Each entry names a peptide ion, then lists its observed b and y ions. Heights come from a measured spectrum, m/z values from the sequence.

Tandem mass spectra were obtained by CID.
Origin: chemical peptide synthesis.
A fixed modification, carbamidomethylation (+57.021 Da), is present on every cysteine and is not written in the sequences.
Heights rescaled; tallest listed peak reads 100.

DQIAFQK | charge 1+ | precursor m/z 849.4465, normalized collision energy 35
'734.420','100' [y6]
'493.277','66' [y4]
'422.240','60' [y3]
'575.282','46' [b5]
'606.361','46' [y5]
'428.214','45' [b4]
'357.177','37' [b3]
'703.341','20' [b6]
'275.171','14' [y2]
'244.093','11' [b2]

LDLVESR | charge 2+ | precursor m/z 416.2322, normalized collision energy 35
'603.346','100' [y5]
'391.194','80' [y3]
'490.262','59' [y4]
'229.118','52' [b2]
'342.202','39' [b3]
'441.271','24' [b4]
'262.151','13' [y2]
'302.177','13' [y5++]
'718.373','12' [y6]
'570.313','5' [b5]
'175.119','2' [y1]

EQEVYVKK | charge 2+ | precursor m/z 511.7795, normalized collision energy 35
'537.340','100' [y4]
'447.258','88' [y7++]
'765.451','82' [y6]
'374.276','58' [y3]
'636.408','58' [y5]
'269.173','55' [y4++]
'876.446','45' [b7]
'438.727','42' [b7++]
'748.351','39' [b6]
'649.283','27' [b5]
'258.108','24' [b2]
'387.151','24' [b3]
'486.219','24' [b4]
'383.229','21' [y6++]
'147.113','18' [y1]
'275.208','18' [y2]
'318.708','12' [y5++]
'893.509','12' [y7]

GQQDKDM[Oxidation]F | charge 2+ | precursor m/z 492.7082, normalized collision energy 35
'799.329','100' [y6]
'410.169','97' [b7++]
'819.330','57' [b7]
'671.271','43' [y5]
'672.295','30' [b6]
'186.087','29' [b2]
'166.086','22' [y1]
'428.149','16' [y3]
'400.168','15' [y6++]
'429.173','11' [b4]
'556.244','10' [y4]
'313.122','8' [y2]
'314.146','8' [b3]
'557.268','8' [b5]
'464.197','7' [y7++]
'279.138','2' [b5++]
'336.139','1' [y5++]
'336.651','1' [b6++]

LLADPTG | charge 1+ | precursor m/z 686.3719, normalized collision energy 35
'274.140','100' [y3]
'413.239','55' [b4]
'611.340','33' [b6]
'389.167','29' [y4]
'460.204','16' [y5]
'510.292','16' [b5]
'227.175','7' [b2]
'573.288','4' [y6]
'298.213','2' [b3]

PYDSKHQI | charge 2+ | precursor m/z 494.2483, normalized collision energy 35
'727.373','100' [y6]
'428.701','94' [b7++]
'397.219','41' [y3]
'376.150','31' [b3]
'445.722','29' [y7++]
'728.336','29' [b6]
'591.277','27' [b5]
'261.123','26' [b2]
'612.346','24' [y5]
'890.437','21' [y7]
'463.182','14' [b4]
'260.160','12' [y2]
'525.314','6' [y4]
'364.190','5' [y6++]
'306.677','2' [y5++]
'856.395','2' [b7]

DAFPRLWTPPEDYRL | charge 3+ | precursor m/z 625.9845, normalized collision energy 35
'445.224','100' [y7++]
'771.907','47' [y12++]
'987.505','28' [b8]
'494.256','13' [b8++]
'845.441','11' [y13++]
'889.441','11' [y7]
'792.389','10' [y6]
'495.748','8' [y8++]
'334.140','4' [b3]
'451.266','4' [y3]
'886.457','3' [b7]
'396.698','2' [y6++]
'542.782','2' [b9++]
'990.489','2' [y8]
'443.732','1' [b7++]
'588.788','1' [y9++]
'591.309','1' [b10++]
'794.875','1' [b13++]
'872.926','1' [b14++]

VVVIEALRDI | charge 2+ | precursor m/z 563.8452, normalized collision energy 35
'880.561','100' [b8]
'540.339','72' [b5]
'928.546','62' [y8]
'716.394','53' [y6]
'403.230','47' [y3]
'829.478','42' [y7]
'995.588','39' [b9]
'247.129','38' [y2]
'587.351','38' [y5]
'498.298','35' [b9++]
'724.460','35' [b7]
'516.314','29' [y4]
'298.213','24' [b3]
'611.376','24' [b6]
'440.784','23' [b8++]
'199.144','18' [b2]
'411.297','14' [b4]
'464.777','14' [y8++]
'1027.615','1' [y9]

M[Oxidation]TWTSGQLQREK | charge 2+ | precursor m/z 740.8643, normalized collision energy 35
'616.823','100' [y10++]
'1046.559','97' [y9]
'945.511','87' [y8]
'858.479','62' [y7]
'667.812','46' [b11++]
'673.399','46' [y5]
'560.315','44' [y4]
'432.257','31' [y3]
'1232.638','31' [y10]
'435.170','23' [b3]
'1334.616','23' [b11]
'801.458','15' [y6]
'1205.573','15' [b10]
'680.271','13' [b6]
'249.090','10' [b2]
'523.783','10' [y9++]
'536.217','10' [b4]
'603.290','8' [b10++]
'623.249','8' [b5]
'921.413','8' [b8]
'276.155','5' [y2]
'473.259','5' [y8++]
'808.329','5' [b7]
'1049.472','5' [b9]
'1333.686','5' [y11]
'401.233','3' [y6++]

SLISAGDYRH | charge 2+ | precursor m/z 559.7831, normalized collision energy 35
'805.359','100' [y7]
'459.725','96' [y8++]
'647.290','74' [y5]
'718.327','39' [y6]
'475.241','37' [y3]
'201.123','26' [b2]
'403.183','25' [y7++]
'963.489','24' [b9]
'918.443','20' [y8]
'314.207','14' [b3]
'529.298','12' [b6]
'590.268','11' [y4]
'359.667','10' [y6++]
'516.267','10' [y9++]
'401.239','9' [b4]
'472.277','7' [b5]
'312.178','6' [y2]
'644.325','5' [b7]
'482.248','3' [b9++]
'324.148','2' [y5++]
'807.388','2' [b8]

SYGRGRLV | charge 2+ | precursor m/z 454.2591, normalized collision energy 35
'222.650','100' [y4++]
'339.178','71' [b6++]
'395.720','41' [b7++]
'444.293','39' [y4]
'387.271','17' [y3]
'251.103','13' [b2]
'329.211','9' [y6++]
'410.743','9' [y7++]
'464.225','7' [b4]
'308.124','6' [b3]
'231.170','5' [y2]
'677.348','3' [b6]
'300.701','2' [y5++]
'657.415','2' [y6]
'790.432','2' [b7]
'232.616','1' [b4++]
'521.247','1' [b5]